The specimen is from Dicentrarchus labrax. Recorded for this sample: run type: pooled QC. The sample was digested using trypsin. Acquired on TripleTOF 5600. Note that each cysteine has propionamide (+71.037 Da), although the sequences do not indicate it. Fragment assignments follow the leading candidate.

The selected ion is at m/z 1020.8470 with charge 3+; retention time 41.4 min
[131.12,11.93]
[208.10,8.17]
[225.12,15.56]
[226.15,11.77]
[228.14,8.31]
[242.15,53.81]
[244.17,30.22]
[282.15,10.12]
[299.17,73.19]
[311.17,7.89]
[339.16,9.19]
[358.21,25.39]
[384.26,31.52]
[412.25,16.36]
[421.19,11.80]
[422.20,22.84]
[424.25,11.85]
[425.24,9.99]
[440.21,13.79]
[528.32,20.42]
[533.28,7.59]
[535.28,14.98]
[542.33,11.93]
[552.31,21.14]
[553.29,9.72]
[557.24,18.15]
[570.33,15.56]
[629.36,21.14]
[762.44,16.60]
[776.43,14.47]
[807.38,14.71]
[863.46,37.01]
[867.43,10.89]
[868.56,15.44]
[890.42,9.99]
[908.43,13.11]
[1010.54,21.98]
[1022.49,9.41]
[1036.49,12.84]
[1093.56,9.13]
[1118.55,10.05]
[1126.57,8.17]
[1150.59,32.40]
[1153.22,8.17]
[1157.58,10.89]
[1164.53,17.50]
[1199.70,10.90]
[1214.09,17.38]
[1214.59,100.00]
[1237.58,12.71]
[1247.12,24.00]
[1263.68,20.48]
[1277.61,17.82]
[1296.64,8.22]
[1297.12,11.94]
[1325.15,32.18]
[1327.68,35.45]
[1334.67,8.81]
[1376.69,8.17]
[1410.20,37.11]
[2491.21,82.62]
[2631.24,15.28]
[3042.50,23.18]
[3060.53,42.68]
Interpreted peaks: 244.17 -> y2, 358.21 -> y3, 528.32 -> y5, 629.36 -> y6, 776.43 -> y7, 863.46 -> y8, 1010.54 -> y9, 1157.58 -> y10, 1214.59 -> y11, 1327.68 -> y12, 1118.55 -> y19^2, 2491.21 -> y22, 1296.64 -> y23^2, 1325.15 -> y24^2, 1410.20 -> y26^2, 242.15 -> b2, 299.17 -> b3, 412.25 -> b4, 570.33 -> b6, 1126.57 -> b11, 1376.69 -> b13, 867.43 -> b16^2, 1150.59 -> y11-64, 1263.68 -> y12-64, 1237.58 -> y22-17^2, 2631.24 -> y24-18, 225.12 -> b2-17, 282.15 -> b3-17, 552.31 -> b6-18, 553.29 -> b6-17, 3060.53 -> precursor, 228.14 -> LN internal, 557.24 -> PGTWD internal
Candidates, best first:
- LQGLGTPGTWDHITQQIGM[Oxidation]FSFTGLNPK, secure
Modifications: oxidation on M19
Chemical formula: C138H210N36O41S
Theoretical neutral mass: 3059.5175 Da
Share of listed intensity explained: 67%
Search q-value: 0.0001
Measured neutral mass: 3059.519 Da